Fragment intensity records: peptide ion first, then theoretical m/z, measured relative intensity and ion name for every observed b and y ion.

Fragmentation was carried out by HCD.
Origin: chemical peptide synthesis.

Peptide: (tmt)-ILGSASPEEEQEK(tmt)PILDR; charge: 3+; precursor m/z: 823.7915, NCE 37
m/z:175.1190, rel:999, assignment:y1
m/z:290.1459, rel:80, assignment:y2
m/z:343.2543, rel:799, assignment:b1
m/z:403.2299, rel:70, assignment:y3
m/z:456.3383, rel:300, assignment:b2
m/z:485.8160, rel:160, assignment:y6^2
m/z:513.3598, rel:150, assignment:b3
m/z:550.3373, rel:30, assignment:y7^2
m/z:600.3918, rel:240, assignment:b4
m/z:613.3668, rel:380, assignment:y5
m/z:614.3666, rel:290, assignment:y8^2
m/z:671.4290, rel:260, assignment:b5
m/z:678.8879, rel:120, assignment:y9^2
m/z:743.4092, rel:150, assignment:y10^2
m/z:758.4610, rel:440, assignment:b6
m/z:856.4568, rel:240, assignment:y12^2
m/z:899.9728, rel:60, assignment:y13^2
m/z:929.0039, rel:120, assignment:b13^2
m/z:970.6247, rel:90, assignment:y6
m/z:979.0074, rel:50, assignment:y15^2
m/z:984.5563, rel:120, assignment:b8
m/z:1007.5181, rel:140, assignment:y16^2
m/z:1064.0602, rel:170, assignment:y17^2
m/z:1113.5989, rel:80, assignment:b9
m/z:1148.1278, rel:130, assignment:b17^2
m/z:1242.6415, rel:60, assignment:b10
m/z:1499.7427, rel:50, assignment:b12
m/z:1711.9064, rel:70, assignment:y12

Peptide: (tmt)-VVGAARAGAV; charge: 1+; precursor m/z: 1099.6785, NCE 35
m/z:329.2386, rel:999, assignment:b1
m/z:428.3070, rel:829, assignment:b2
m/z:473.2831, rel:130, assignment:y5
m/z:485.3285, rel:579, assignment:b3
m/z:544.3202, rel:80, assignment:y6
m/z:556.3656, rel:799, assignment:b4
m/z:615.3573, rel:90, assignment:y7
m/z:627.4027, rel:539, assignment:b5
m/z:672.3787, rel:160, assignment:y8
m/z:771.4471, rel:100, assignment:y9
m/z:783.5038, rel:480, assignment:b6
m/z:854.5410, rel:70, assignment:b7
m/z:911.5624, rel:50, assignment:b8
m/z:982.5995, rel:140, assignment:b9

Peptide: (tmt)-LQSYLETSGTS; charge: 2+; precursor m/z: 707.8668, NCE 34
m/z:106.0499, rel:30, assignment:y1
m/z:207.0975, rel:160, assignment:y2
m/z:343.2543, rel:120, assignment:b1
m/z:471.3128, rel:160, assignment:b2
m/z:721.4082, rel:999, assignment:b4
m/z:834.4922, rel:879, assignment:b5
m/z:963.5349, rel:989, assignment:b6
m/z:1064.5825, rel:360, assignment:b7
m/z:1151.6146, rel:160, assignment:b8
m/z:1208.6360, rel:110, assignment:b9

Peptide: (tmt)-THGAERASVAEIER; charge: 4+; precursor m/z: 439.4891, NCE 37
m/z:175.1190, rel:789, assignment:y1
m/z:234.6420, rel:460, assignment:b2^2
m/z:263.1528, rel:170, assignment:b3^2
m/z:294.4979, rel:40, assignment:b6^3
m/z:298.6713, rel:40, assignment:b4^2
m/z:304.1616, rel:420, assignment:y2
m/z:318.1769, rel:30, assignment:b7^3
m/z:331.2179, rel:320, assignment:b1
m/z:347.1876, rel:340, assignment:b8^3
m/z:358.7005, rel:130, assignment:y6^2
m/z:363.1926, rel:40, assignment:b5^2
m/z:403.8894, rel:70, assignment:b10^3
m/z:417.2456, rel:709, assignment:y3
m/z:441.2432, rel:80, assignment:b6^2
m/z:475.5795, rel:40, assignment:y13^3
m/z:476.7617, rel:40, assignment:b7^2
m/z:515.7856, rel:120, assignment:y9^2
m/z:520.2778, rel:999, assignment:b8^2
m/z:525.2983, rel:30, assignment:b3
m/z:546.2882, rel:579, assignment:y4
m/z:569.8120, rel:559, assignment:b9^2
m/z:580.3069, rel:200, assignment:y10^2
m/z:596.3354, rel:50, assignment:b4
m/z:605.3305, rel:320, assignment:b10^2
m/z:615.8255, rel:240, assignment:y11^2
m/z:617.3253, rel:529, assignment:y5
m/z:644.3362, rel:829, assignment:y12^2
m/z:669.8518, rel:310, assignment:b11^2
m/z:712.8657, rel:30, assignment:y13^2
m/z:716.3937, rel:40, assignment:y6
m/z:725.3780, rel:40, assignment:b5
m/z:803.4258, rel:90, assignment:y7
m/z:874.4629, rel:60, assignment:y8

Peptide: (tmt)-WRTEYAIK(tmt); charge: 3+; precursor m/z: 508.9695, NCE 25
m/z:245.1835, rel:100, assignment:y2^2
m/z:286.6790, rel:230, assignment:b2^2
m/z:337.2028, rel:100, assignment:b3^2
m/z:376.2757, rel:999, assignment:y1
m/z:401.7241, rel:999, assignment:b4^2
m/z:483.2558, rel:220, assignment:b5^2
m/z:489.3598, rel:729, assignment:y2
m/z:518.7743, rel:310, assignment:b6^2
m/z:555.3295, rel:80, assignment:y7^2
m/z:560.3969, rel:539, assignment:y3
m/z:575.3163, rel:260, assignment:b7^2
m/z:723.4603, rel:599, assignment:y4
m/z:802.4409, rel:60, assignment:b4
m/z:852.5028, rel:80, assignment:y5
m/z:953.5505, rel:110, assignment:y6
m/z:965.5042, rel:50, assignment:b5
m/z:1036.5414, rel:70, assignment:b6